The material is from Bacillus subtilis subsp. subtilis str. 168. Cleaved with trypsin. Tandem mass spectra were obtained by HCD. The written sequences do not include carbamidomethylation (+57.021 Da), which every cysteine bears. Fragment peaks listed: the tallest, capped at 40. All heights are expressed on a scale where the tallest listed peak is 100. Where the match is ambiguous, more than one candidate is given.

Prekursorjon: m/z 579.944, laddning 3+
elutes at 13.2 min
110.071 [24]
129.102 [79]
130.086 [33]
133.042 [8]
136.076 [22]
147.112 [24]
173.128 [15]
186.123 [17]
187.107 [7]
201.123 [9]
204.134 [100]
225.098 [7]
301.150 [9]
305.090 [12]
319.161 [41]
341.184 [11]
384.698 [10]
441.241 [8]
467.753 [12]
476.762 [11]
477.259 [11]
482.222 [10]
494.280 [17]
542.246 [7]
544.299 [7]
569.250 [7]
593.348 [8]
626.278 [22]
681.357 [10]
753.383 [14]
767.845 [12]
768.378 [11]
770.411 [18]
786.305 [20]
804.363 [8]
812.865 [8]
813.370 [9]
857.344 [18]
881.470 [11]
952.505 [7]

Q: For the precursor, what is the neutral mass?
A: The neutral mass is 1736.810 Da, from (m/z − 1.00728) × 3.

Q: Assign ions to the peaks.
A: y2 = 204.134; y1-H2O = 129.102; y3 = 319.161; y1-NH3 = 130.086; y1 = 147.112; imm H = 110.071; imm Y = 136.076; y6 = 626.278; y7 = 786.305; y8 = 857.344; y2-H2O = 186.123; b4 = 494.280; a2 = 173.128; b6 = 753.383; b8-H2O++ = 467.753; b13++ = 767.845; int(CGS) = 305.090; b7 = 881.470; b4-NH3 = 477.259; b8++ = 476.762; y4 = 482.222; y3-H2O = 301.150; y14++ isotope = 813.370; b2 = 201.123; y14-NH3++ = 804.363; b7++ = 441.241; y14++ = 812.865; b5 = 593.348; imm C(cam) = 133.042; b8 = 952.505; y14+++ = 542.246; y5 = 569.250; y2-NH3 = 187.107; int(RVCK) = 544.299; int(SH) = 225.098

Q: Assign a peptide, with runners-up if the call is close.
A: LSHRVCKACGSYN[Deamidated]GK
Conf.: 0.99